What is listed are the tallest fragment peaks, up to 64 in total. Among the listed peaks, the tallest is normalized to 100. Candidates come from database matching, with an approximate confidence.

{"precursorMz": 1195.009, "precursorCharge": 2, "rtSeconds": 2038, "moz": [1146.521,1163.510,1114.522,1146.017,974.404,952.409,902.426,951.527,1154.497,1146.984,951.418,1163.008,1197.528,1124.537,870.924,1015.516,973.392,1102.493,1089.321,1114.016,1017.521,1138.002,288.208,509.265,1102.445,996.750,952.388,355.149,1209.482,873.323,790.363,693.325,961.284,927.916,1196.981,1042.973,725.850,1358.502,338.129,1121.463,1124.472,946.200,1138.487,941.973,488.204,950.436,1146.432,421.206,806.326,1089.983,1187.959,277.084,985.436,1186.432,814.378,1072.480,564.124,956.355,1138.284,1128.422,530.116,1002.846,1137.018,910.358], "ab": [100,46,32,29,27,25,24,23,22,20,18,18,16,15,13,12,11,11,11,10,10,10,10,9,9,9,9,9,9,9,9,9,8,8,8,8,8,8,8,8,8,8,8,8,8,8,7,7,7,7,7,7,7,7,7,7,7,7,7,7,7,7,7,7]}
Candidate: DKEDPQEMPHS(ph)PLGSM(ox)PEIR
Probability: 60%
Neutral mass: 2388.003 Da
Marked peaks:
288.208: y2
1015.516: y9
951.418: y16²⁺
488.204: b4
973.392: b8
951.527: y9-CH4SO
902.426: y16-H3PO4²⁺
956.355: b8-NH3
1146.017: p-H3PO4²⁺
1163.008: p-CH4SO²⁺
1163.510: p-CH4SO²⁺ iso1

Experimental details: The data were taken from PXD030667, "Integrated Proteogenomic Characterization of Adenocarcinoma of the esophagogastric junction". Sample source (organism): Homo sapiens. Protein digestion was performed with trypsin. Recorded on autoflex.